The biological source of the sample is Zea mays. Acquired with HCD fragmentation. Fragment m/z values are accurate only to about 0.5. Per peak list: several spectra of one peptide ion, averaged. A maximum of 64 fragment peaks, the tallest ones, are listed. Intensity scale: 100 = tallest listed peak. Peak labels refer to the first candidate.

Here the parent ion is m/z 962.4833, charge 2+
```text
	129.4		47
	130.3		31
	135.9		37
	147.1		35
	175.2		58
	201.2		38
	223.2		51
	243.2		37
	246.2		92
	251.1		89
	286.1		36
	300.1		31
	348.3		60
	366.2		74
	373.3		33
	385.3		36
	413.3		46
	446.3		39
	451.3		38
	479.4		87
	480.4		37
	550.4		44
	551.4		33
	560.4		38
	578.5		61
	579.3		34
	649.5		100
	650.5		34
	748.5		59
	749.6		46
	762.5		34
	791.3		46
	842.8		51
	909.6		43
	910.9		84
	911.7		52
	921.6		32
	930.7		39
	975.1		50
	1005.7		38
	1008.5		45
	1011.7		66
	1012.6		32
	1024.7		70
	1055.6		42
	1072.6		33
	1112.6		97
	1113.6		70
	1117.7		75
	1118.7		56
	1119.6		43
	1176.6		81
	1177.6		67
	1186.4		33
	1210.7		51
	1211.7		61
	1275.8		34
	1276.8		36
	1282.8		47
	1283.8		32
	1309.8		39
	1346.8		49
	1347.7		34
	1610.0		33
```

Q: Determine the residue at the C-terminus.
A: It is arginine (R).

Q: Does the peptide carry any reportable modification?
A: Yes, as follows: oxidation on M10.

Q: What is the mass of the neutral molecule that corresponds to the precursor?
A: It is 1922.952 Da, since (m/z − 1.00728) × 2 gives that value.

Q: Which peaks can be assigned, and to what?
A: 175.2 is y1 | 246.2 is y2 | 762.5 is y8 | 1176.6 is y12 | 1275.8 is y13 | 1346.8 is y14 | 251.1 is b2 | 366.2 is b3 | 479.4 is b4 | 578.5 is b5 | 649.5 is b6 | 748.5 is b7 | 348.3 is b3-18 | 223.2 is a2 | 560.4 is y11^2+ or b5-18 | 480.4 is b4 13C | 650.5 is b6 13C | 1177.6 is y12 13C | 1347.7 is y14 13C

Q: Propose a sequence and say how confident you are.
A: HLDLVAVGPM(+15.99)LGASADDAR
Probability: 99%
Could also be: none found